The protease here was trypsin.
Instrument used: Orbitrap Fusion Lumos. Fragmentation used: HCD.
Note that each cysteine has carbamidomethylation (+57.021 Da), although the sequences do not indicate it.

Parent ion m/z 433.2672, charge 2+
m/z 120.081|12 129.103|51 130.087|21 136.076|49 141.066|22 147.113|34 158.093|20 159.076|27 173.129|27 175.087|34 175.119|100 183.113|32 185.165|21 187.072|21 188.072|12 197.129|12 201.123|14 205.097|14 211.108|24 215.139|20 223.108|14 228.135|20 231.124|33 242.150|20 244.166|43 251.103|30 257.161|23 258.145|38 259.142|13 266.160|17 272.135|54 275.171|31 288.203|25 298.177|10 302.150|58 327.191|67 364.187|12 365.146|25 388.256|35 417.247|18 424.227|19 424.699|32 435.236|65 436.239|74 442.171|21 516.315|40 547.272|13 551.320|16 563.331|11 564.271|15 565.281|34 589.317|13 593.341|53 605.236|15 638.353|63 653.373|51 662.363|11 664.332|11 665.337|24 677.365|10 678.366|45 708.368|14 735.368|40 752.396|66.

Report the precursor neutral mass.
Neutral mass = 2 × (m/z − 1.00728) = 864.520 Da.

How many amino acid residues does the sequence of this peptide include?
A total of 7 residues.

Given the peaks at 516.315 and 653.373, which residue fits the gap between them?
With a residue mass of 137.059, histidine (H) matches the gap of 137.058.

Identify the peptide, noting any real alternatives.
VIHVEIR
Assignment confidence: confident, 98%
Alternative assignments: none

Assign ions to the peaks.
175.119 (y(1)); 288.203 (y(2)); 417.247 (y(3)); 516.315 (y(4)); 653.373 (y(5)); 327.191 (y(5)²⁺); 158.093 (y(1)-NH3); 185.165 (a(2))
Probable second peptide in the scan: LNSYLQK, charge 2, m/z 433.24; its peaks: 147.113 (y(1)); 228.135 (b(2)); 275.171 (y(2)); 388.256 (y(3)); 551.320 (y(4)); 638.353 (y(5)); 752.396 (y(6))